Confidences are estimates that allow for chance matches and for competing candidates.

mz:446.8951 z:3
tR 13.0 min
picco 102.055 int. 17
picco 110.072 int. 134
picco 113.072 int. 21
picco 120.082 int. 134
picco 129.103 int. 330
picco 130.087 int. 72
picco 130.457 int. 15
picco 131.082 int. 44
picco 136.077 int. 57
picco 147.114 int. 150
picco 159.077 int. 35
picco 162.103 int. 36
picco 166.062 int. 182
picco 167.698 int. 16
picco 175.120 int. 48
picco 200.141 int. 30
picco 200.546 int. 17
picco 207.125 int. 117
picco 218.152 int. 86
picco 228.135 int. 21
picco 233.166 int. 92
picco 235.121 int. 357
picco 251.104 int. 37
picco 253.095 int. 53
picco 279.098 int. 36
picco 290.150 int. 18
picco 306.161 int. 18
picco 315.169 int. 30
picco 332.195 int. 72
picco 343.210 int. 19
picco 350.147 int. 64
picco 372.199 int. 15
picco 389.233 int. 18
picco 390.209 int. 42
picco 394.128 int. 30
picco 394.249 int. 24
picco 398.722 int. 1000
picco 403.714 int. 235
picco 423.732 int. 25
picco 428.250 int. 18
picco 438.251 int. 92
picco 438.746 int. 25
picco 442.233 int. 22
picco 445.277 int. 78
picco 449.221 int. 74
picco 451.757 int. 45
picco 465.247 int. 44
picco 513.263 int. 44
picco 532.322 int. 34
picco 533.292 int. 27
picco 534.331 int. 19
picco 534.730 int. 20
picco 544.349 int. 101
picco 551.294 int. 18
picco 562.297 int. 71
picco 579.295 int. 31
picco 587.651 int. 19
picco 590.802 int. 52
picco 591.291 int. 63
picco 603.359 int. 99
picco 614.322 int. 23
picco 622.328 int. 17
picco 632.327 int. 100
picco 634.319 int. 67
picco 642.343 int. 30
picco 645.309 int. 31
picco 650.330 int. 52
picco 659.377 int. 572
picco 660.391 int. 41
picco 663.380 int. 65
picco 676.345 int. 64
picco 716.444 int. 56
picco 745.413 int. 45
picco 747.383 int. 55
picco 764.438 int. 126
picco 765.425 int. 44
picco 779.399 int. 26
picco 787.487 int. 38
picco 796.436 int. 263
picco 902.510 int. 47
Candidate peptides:
- ASDYDALAQRTK, 90%
Modifications: none
Precursor neutral mass: 1337.663 Da
Residues whose order the peaks leave open: Q9-T11
Peak assignments:
129.103,y1-H2O
130.087,y1-NH3
131.082,a2
136.077,imm. Y
147.114,y1
159.077,b2
394.249,y7++
451.757,y8++
532.322,y4
533.292,y9++
590.802,y10++
603.359,y5
634.319,y11++
716.444,y6
787.487,y7
902.510,y8

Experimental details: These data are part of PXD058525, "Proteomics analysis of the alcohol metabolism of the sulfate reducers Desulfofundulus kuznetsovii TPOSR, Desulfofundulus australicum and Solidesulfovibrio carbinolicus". Sample conditions: material: cells; genotype: wild type; treatment: electron donor: ethanol; dose: 20 mM; medium: sulfate basal medium with cobalt and vitamin B12; time: mid-exponential phase. The enzyme used for digestion was trypsin. The mass spectrometer used was Orbitrap Exploris 480, with HCD as the fragmentation method.